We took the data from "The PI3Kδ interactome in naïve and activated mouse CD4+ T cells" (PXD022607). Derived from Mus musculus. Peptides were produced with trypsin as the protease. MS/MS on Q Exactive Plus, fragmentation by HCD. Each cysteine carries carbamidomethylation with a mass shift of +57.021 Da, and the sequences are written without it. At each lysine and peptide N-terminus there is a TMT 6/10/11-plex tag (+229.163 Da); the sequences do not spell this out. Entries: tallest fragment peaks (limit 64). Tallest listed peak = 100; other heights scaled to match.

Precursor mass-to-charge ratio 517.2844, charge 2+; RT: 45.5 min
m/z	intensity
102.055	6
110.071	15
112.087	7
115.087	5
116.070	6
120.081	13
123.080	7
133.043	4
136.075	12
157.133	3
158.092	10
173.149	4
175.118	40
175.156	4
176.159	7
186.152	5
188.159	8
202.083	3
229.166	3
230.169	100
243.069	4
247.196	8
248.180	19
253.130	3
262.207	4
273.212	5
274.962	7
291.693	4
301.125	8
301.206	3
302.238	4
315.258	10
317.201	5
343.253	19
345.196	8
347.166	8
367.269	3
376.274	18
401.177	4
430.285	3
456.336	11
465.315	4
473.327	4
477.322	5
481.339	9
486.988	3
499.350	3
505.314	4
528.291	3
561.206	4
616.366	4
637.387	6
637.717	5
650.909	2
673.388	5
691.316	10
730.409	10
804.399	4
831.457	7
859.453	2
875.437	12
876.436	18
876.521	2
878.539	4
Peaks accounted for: 102.055 (imm(E)); 112.087 (imm(R-17)); 133.043 (imm(C(cam))); 158.092 (y1-17); 175.118 (y1); 230.169 (intact tag); 315.258 (a1); 343.253 (b1); 401.177 (y4-17); 456.336 (b2); 561.206 (y5-17); 616.366 (b3); 673.388 (b4); 691.316 (y6); 730.409 (b5); 831.457 (a6); 859.453 (b6)
Shortlist:
#1 LLCGGER, high
Chemical formula: C40[13C]4H77N12[15N]O13S
Monoisotopic mass: 1032.5589 Da
Cleavages seen: 6 of 6
Source protein: Aldehyde dehydrogenase X, mitochondrial (Aldh1b1, Q9CZS1)
Residues: 386-392
Protein's organism: Mus musculus
Precursor neutral mass: 1032.554 Da
Stretches of unproven order: none